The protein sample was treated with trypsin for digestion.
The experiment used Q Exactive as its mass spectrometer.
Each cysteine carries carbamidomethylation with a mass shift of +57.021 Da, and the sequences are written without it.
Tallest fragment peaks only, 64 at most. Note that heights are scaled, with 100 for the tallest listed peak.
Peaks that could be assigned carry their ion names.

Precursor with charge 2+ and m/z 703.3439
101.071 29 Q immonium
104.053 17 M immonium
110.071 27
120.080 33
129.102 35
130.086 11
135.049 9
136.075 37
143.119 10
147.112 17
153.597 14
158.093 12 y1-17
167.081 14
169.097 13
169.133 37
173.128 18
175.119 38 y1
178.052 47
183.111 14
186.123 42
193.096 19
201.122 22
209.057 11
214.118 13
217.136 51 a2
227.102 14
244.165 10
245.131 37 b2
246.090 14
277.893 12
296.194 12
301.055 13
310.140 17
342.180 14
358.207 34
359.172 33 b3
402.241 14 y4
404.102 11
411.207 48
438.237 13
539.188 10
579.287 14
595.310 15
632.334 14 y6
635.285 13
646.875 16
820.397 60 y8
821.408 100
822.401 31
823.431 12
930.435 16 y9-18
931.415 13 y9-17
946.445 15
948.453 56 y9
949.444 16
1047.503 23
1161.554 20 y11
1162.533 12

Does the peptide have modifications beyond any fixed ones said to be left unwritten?
Negative.

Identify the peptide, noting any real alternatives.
{"LMNVQGMTEGGLR": "99%"}